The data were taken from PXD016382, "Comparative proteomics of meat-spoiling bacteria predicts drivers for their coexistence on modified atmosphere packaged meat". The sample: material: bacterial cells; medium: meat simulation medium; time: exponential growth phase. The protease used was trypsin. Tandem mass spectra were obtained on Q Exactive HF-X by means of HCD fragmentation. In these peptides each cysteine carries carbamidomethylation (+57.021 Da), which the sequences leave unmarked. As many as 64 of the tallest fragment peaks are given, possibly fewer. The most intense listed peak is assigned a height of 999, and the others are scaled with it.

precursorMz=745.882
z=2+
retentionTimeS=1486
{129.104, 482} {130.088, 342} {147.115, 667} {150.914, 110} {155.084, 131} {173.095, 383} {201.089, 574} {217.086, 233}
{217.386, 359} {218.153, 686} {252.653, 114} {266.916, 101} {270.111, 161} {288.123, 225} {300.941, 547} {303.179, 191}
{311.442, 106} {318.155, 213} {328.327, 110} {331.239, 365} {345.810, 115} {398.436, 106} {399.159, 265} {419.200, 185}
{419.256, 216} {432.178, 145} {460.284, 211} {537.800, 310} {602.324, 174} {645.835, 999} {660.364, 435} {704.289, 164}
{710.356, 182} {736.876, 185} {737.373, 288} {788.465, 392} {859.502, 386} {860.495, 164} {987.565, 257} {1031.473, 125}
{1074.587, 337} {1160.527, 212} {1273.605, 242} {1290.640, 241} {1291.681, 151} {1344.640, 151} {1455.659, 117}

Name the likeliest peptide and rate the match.
  AESESQAKAEELAK	99%

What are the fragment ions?
645.835 = y12 2+; 218.153 = y2; 147.115 = y1; 201.089 = b2; 129.104 = y1-H2O; 660.364 = y6; 788.465 = y7; 859.502 = y8; 173.095 = a2; 331.239 = y3; 130.088 = y1-NH3; 1074.587 = y10; 537.800 = y10 2+; 737.373 = precursor-NH3 2+; 399.159 = b4-H2O; 987.565 = y9; 1273.605 = b12; 217.086 = int(ES); 288.123 = b3; 1160.527 = b11; 460.284 = y4; 736.876 = precursor-H2O 2+; 710.356 = y13 2+; 602.324 = y11 2+; 270.111 = b3-H2O; 1344.640 = b13; 432.178 = int(SESQ); 1031.473 = b10

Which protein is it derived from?
Peptidoglycan-binding protein LysM (BTBSAS_110091, A0A1D2LUV8, Brochothrix thermosphacta), residues 140 to 153.

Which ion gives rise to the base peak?
The ion y12 2+ accounts for m/z 645.835: the last 12 residues (SESQAKAEELAK), charge 2+.